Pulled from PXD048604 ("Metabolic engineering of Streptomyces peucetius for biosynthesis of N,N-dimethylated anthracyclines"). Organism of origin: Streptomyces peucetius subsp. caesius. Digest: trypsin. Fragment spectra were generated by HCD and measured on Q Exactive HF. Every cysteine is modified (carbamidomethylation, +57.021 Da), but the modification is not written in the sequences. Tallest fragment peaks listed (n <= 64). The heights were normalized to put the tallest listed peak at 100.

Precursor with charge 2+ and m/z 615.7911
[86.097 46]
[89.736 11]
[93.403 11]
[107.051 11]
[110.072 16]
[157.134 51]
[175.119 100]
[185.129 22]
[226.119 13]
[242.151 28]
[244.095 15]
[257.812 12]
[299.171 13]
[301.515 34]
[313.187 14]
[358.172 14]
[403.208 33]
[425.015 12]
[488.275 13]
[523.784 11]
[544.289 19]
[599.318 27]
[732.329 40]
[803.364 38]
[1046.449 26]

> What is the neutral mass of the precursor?
Neutral mass: 1229.568 Da; formula: (m/z − 1.00728) × 2.

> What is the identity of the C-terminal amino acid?
Arginine [R].

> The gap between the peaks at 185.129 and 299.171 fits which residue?
It works out to 114.042, which fits asparagine (N) (residue mass 114.043).

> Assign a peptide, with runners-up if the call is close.
ALNEADVDNNR [0.99]

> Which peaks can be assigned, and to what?
86.097: immonium L/I
157.134: a2
175.119: y1
185.129: b2
244.095: internal-NE
299.171: b3
403.208: y3
732.329: y6
803.364: y7
1046.449: y9

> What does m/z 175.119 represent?
The signal at m/z 175.119 corresponds to y1, namely the last residue (R), charge 1+.

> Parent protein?
Small ribosomal subunit protein uS9 (rpsI, A0ABY6IA84), residues 125 to 135.